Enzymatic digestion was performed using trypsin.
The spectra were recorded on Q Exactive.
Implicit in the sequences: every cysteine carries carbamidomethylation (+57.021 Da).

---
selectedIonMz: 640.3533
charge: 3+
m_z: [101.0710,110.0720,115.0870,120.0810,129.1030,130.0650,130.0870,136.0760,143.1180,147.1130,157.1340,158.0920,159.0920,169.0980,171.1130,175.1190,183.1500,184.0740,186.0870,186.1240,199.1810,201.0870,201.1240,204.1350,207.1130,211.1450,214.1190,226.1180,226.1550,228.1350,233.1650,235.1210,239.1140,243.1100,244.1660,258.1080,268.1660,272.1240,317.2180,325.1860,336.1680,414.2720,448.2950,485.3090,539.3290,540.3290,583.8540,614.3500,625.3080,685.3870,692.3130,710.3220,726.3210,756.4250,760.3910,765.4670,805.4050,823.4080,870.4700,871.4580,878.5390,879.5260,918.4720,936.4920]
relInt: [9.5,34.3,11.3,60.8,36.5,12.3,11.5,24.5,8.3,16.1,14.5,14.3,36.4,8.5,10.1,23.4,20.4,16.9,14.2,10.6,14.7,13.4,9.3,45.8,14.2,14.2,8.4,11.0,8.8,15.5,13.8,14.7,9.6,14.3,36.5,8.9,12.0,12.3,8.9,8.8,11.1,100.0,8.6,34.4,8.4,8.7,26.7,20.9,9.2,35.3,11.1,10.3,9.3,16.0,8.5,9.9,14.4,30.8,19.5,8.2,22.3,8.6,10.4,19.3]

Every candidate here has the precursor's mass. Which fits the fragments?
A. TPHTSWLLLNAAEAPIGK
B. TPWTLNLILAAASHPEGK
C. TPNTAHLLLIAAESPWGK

Answer A: TPHTSWLLLNAAEAPIGK. Matched b and y fragment ions: 13 for A, 2 for B and 2 for C.

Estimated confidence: 99%
Identified fragments:
imm H: 110.0720
y1-H2O: 129.1030
y1-NH3: 130.0870
y1: 147.1130
int(NA-CO): 158.0920
imm W: 159.0920
int(AP): 169.0980
a2: 171.1130
int(PI-CO): 183.1500
int(NA): 186.0870
y2-H2O: 186.1240
int(AE): 201.0870
y2: 204.1350
int(PI): 211.1450
int(LN): 228.1350
int(PH): 235.1210
int(HT): 239.1140
int(PIG): 268.1660
int(AAE): 272.1240
y3: 317.2180
b3: 336.1680
y4: 414.2720
y5: 485.3090
y6: 614.3500
y7: 685.3870
b6-H2O: 692.3130
b6: 710.3220
y8: 756.4250
b7-H2O: 805.4050
b7: 823.4080
y9: 870.4700
b8-H2O: 918.4720
b8: 936.4920